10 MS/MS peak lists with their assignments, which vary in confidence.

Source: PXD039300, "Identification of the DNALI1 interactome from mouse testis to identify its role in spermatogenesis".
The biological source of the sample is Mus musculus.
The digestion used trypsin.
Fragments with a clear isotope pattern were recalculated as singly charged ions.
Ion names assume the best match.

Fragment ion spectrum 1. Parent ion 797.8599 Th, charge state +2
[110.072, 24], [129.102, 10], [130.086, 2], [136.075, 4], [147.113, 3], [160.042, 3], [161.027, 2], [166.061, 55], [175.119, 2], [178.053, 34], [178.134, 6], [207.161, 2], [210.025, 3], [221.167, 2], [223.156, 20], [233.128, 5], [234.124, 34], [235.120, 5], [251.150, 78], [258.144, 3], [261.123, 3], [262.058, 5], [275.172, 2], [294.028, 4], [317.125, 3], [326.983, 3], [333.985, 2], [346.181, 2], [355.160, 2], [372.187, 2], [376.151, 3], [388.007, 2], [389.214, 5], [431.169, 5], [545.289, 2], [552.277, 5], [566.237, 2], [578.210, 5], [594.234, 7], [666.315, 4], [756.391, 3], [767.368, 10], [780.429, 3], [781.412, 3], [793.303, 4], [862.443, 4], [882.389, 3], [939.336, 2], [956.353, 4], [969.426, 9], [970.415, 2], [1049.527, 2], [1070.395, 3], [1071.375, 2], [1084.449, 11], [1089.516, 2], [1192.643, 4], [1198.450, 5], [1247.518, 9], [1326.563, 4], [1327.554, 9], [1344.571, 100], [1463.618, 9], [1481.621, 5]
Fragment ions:
y11: 1344.571
b2: 251.150
H immonium: 110.072
a2: 223.156
y9: 1084.449
y1-H2O: 129.102
y6: 767.368
y10: 1247.518
y11-NH3: 1327.554
y12-H2O: 1463.618
y8: 969.426
int PY-CO: 233.128
y3: 389.214
y4: 552.277
int HP: 235.120
y12: 1481.621
int PYDSD: 578.210
Y immonium: 136.075
y5: 666.315
y11-H2O: 1326.563
y1: 147.113
int PYD: 376.151
y7: 882.389
y2-NH3: 258.144
int PY: 261.123
y2: 275.172
y1-NH3: 130.086
y3-NH3: 372.187
ID: IHPYDSDTNYNQK 75%

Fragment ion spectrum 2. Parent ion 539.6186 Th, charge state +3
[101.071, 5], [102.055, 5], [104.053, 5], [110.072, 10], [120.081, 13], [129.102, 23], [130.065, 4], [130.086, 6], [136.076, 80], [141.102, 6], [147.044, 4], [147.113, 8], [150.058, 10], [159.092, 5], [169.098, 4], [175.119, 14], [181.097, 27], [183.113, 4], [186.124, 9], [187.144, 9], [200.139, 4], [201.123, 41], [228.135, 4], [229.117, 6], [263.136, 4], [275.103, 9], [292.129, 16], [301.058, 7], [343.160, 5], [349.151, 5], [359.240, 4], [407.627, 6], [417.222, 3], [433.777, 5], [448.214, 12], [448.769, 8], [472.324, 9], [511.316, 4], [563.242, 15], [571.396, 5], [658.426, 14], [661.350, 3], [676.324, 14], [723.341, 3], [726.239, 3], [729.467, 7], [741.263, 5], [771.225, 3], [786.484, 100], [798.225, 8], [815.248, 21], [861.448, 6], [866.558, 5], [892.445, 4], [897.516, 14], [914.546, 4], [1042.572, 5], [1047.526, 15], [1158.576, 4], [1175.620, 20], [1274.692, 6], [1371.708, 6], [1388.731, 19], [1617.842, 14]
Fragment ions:
a2: 201.123
y9: 1175.620
y11: 1388.731
y8: 1047.526
y5: 563.242
y1: 175.119
y6: 676.324
y4: 448.214
y11-NH3: 1371.708
y7: 861.448
y10: 1274.692
b2: 229.117
W immonium: 159.092
b3: 343.160
E immonium: 102.055
y9-NH3: 1158.576
ID: DINVKWK(+57.02)IDGSER 75%

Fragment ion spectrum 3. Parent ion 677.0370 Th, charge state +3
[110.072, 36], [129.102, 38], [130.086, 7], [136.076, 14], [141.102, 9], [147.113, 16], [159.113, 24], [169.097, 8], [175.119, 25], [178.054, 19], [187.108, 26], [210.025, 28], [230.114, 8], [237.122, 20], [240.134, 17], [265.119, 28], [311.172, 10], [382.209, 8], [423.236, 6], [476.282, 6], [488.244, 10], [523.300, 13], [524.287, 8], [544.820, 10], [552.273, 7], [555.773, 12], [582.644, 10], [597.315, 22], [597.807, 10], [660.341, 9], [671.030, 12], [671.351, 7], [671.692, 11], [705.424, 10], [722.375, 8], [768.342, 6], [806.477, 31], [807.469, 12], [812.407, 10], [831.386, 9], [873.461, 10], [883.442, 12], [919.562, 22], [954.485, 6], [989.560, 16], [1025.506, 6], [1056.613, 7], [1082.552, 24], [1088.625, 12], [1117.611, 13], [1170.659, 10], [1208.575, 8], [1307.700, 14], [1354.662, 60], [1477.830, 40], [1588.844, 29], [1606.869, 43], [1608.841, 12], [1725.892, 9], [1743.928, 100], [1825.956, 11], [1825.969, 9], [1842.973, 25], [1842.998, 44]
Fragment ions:
y15: 1743.928
y16: 1842.998
y14: 1606.869
y13: 1477.830
H immonium: 110.072
y7: 806.477
y14-H2O: 1588.844
b2: 187.108
y1: 175.119
a2: 159.113
y8: 919.562
y11: 1307.700
parent-H2O(3+): 671.030
b10(2+): 555.773
y10: 1170.659
y6: 705.424
y16-NH3: 1825.969
y15-H2O: 1725.892
a5: 524.287
b2-H2O: 169.097
b7: 722.375
parent-NH3(3+): 671.351
y9: 1056.613
b5: 552.273
y4: 476.282
b4: 423.236
ID: SVVHEGLHNHLTTKTISR 99%
Elemental formula: C87H145N29O27 | Matched intensity: 49% | Termini: one end was not made by the enzyme

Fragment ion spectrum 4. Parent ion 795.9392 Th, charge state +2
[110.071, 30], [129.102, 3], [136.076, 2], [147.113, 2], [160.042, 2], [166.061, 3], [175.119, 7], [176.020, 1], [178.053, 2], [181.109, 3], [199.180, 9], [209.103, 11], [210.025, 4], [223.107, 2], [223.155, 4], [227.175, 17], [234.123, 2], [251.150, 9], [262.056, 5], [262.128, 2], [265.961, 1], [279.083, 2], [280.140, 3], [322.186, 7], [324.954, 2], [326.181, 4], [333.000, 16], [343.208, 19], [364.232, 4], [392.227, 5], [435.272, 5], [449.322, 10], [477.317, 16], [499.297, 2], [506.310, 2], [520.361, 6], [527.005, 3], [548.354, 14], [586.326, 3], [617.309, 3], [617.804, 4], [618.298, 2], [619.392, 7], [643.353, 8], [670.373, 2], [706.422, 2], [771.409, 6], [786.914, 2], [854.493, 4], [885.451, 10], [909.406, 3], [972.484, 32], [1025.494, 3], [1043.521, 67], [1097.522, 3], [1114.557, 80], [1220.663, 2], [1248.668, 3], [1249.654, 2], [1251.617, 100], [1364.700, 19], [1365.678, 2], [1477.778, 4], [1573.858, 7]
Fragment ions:
y13: 1251.617
y12: 1114.557
y11: 1043.521
y10: 972.484
H immonium: 110.071
y3: 343.208
y14: 1364.700
b2: 227.175
b4: 477.317
b5: 548.354
int HA: 209.103
a4: 449.322
y9: 885.451
int IH: 251.150
a2: 199.180
y7: 643.353
b6: 619.392
y1: 175.119
int IHA: 322.186
a5: 520.361
y8: 771.409
int LIHA: 435.272
int IH-CO: 223.155
y13-NH3(2+): 617.804
y3-NH3: 326.181
y15: 1477.778
int LIH: 364.232
y12-NH3: 1097.522
int HA-CO: 181.109
y6: 586.326
int HAA: 280.140
y13-H2O(2+): 617.309
b13: 1248.668
y5: 499.297
b7: 706.422
ID: LLIHAASNQGSGVPAR 75%

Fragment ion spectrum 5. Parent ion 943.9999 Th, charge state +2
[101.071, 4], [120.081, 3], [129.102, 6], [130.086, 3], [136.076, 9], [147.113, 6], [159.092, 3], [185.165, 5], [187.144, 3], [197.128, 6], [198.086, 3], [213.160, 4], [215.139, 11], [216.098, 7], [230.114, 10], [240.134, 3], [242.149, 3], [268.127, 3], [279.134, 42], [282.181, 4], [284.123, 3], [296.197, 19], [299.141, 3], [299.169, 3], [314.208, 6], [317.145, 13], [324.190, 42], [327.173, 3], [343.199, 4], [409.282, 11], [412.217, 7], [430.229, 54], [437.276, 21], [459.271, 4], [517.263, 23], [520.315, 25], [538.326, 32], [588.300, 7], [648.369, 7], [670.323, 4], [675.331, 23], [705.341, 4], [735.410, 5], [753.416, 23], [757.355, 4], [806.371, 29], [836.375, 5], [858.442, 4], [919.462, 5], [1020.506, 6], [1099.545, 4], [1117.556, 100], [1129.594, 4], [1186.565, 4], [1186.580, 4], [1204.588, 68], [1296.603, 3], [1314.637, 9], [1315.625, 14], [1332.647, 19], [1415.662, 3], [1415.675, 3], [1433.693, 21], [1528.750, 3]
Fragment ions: no ion series assigned
ID: no reliable match

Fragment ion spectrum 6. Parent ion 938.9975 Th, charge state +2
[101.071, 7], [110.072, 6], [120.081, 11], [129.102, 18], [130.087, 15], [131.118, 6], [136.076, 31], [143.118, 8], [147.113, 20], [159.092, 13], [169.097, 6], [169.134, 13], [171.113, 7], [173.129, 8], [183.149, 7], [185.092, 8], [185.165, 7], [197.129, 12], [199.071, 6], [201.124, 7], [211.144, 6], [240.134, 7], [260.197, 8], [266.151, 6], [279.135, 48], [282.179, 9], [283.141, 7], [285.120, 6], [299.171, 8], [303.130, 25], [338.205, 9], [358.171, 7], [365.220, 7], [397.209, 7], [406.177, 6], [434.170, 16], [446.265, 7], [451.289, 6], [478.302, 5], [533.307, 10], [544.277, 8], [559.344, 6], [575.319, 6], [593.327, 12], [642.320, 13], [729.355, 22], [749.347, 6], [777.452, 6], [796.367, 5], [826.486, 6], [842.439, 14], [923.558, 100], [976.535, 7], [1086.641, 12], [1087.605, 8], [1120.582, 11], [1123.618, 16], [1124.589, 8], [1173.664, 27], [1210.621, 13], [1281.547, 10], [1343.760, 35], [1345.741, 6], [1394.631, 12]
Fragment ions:
y9: 923.558
y13: 1343.760
Y immonium: 136.076
y11: 1173.664
b3: 303.130
y1: 147.113
y1-H2O: 129.102
b4: 434.170
y1-NH3: 130.087
int PPAVID: 593.327
y2: 260.197
int PPAV: 365.220
y4: 446.265
int PPA: 266.151
a4: 406.177
y5: 559.344
b3-H2O: 285.120
int PPAVI: 478.302
ID: TSNMVGLSYPPAVIDALK isolated at M+1 99%
Elemental formula: C84H138N20O26S | Matched intensity: 44%

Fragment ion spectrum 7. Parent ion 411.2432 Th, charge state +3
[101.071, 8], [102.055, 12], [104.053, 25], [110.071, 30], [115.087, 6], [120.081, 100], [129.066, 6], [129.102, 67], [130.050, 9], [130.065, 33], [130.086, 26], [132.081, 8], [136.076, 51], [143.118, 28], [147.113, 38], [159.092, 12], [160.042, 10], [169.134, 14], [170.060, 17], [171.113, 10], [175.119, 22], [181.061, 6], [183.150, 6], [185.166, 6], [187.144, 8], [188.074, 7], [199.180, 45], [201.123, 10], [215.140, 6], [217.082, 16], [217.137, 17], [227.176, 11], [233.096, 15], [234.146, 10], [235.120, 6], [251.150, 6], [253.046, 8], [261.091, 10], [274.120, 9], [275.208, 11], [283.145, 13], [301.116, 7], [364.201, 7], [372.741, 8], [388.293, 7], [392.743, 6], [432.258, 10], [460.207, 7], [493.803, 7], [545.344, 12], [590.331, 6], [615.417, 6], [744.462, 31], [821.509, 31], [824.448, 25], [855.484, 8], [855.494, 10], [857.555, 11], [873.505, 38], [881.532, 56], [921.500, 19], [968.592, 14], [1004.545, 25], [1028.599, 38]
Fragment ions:
y1-H2O: 129.102
a2: 199.180
y1: 147.113
y7: 873.505
y6: 744.462
y1-NH3: 130.086
y8: 1004.545
M immonium: 104.053
E immonium: 102.055
y2: 275.208
b2: 227.176
y7-H2O: 855.494
y3: 388.293
y5: 615.417
ID: LLMEENLIKK isolated at M+1 99%
Elemental formula: C55H99N13O16S | Matched intensity: 31%

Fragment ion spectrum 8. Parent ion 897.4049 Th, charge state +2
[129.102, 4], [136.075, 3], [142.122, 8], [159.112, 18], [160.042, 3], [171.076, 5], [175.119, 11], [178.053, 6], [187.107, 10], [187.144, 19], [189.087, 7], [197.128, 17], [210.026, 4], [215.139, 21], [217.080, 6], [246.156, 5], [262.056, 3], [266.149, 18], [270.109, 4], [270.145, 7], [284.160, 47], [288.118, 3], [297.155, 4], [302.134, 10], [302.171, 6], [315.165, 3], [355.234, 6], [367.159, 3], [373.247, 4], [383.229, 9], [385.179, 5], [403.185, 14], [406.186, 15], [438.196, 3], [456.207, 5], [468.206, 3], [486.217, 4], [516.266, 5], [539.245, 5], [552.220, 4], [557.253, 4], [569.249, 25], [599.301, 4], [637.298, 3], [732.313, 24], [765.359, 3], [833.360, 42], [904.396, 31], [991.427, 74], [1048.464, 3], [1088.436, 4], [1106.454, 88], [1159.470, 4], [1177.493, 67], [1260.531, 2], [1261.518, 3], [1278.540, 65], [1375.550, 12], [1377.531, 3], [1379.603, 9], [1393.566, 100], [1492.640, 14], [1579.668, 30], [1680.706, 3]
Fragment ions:
y12: 1393.566
y9: 1106.454
y8: 991.427
y10: 1177.493
y11: 1278.540
b3-H2O: 284.160
y6: 833.360
y7: 904.396
y14: 1579.668
y4: 569.249
y5: 732.313
b2: 215.139
a2: 187.144
int SV-CO: 159.112
b2-H2O: 197.128
y3: 406.186
y13: 1492.640
int TSVD: 403.185
y12-H2O: 1375.550
y1: 175.119
int SV: 187.107
int SVD: 302.134
b4-H2O: 383.229
int TS: 189.087
int DT: 217.080
b3: 302.171
b5: 516.266
y2: 246.156
int TS-H2O: 171.076
int DTA-H2O: 270.109
y9-H2O: 1088.436
y4-NH3: 552.220
b6-H2O: 599.301
y11-NH3: 1261.518
y15: 1680.706
int DTA: 288.118
Y immonium: 136.075
y11-H2O: 1260.531
ID: ITSVDTADSATYYC(+57.02)AR 75%

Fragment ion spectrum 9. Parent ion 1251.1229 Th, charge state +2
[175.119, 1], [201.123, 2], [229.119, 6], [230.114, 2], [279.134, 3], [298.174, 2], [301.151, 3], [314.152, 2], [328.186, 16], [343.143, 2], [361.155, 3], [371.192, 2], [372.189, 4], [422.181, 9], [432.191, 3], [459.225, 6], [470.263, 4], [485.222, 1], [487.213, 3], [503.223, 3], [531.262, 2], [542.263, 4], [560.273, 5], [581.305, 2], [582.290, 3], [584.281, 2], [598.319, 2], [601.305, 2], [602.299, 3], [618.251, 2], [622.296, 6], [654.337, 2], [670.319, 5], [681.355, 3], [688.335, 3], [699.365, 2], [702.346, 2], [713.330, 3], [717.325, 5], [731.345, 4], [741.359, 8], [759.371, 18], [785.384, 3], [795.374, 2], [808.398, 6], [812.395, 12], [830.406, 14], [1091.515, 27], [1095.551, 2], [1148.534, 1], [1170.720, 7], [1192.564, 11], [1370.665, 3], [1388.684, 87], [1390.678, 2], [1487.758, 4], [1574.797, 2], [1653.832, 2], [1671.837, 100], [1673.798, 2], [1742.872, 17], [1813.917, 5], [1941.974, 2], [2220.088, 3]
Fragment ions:
y10: 1091.515
b7: 759.371
y17: 1742.872
b3: 328.186
y11: 1192.564
y3: 422.181
b7-H2O: 741.359
b4: 459.225
y5: 622.296
y7: 808.398
b2: 229.119
y18: 1813.917
b5: 560.273
b6-H2O: 670.319
b5-H2O: 542.263
int MTQA: 432.191
b6: 688.335
int TQA: 301.151
int MTQ: 361.155
a2: 201.123
int MTQ-H2O: 343.143
int VTP: 298.174
y19: 1941.974
y1: 175.119
ID: DIVMTQAT(-18.01)PSALVTPGESVSISC(+57.02)R 65%

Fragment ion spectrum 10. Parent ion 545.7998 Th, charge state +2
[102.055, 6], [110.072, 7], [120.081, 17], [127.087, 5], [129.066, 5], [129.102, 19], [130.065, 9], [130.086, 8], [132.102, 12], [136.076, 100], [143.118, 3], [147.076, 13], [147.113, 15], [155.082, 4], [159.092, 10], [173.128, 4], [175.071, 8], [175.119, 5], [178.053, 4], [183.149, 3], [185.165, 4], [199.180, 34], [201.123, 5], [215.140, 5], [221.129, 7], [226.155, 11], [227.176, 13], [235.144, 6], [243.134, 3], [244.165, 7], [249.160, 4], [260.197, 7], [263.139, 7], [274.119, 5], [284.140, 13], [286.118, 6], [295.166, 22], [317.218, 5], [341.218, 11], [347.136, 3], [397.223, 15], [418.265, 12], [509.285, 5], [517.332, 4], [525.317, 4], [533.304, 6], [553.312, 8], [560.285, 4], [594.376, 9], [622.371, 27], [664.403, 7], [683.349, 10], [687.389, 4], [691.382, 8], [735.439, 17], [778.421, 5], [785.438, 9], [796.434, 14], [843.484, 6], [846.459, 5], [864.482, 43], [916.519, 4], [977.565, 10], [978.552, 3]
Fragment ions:
Y immonium: 136.076
int PKPWI: 622.371
y2: 295.166
int PWI: 397.223
b7: 796.434
a2: 147.076
y1: 132.102
b6: 683.349
W immonium: 159.092
int PKPWIY: 785.438
y5: 691.382
b2: 175.071
int PKPW: 509.285
b7-H2O: 778.421
int PWIY: 560.285
int KPWI: 525.317
y7: 916.519
ID: SSPKPWIYL 98%
Elemental formula: C54H79N11O13 | Matched intensity: 40% | Termini: one end was not made by the enzyme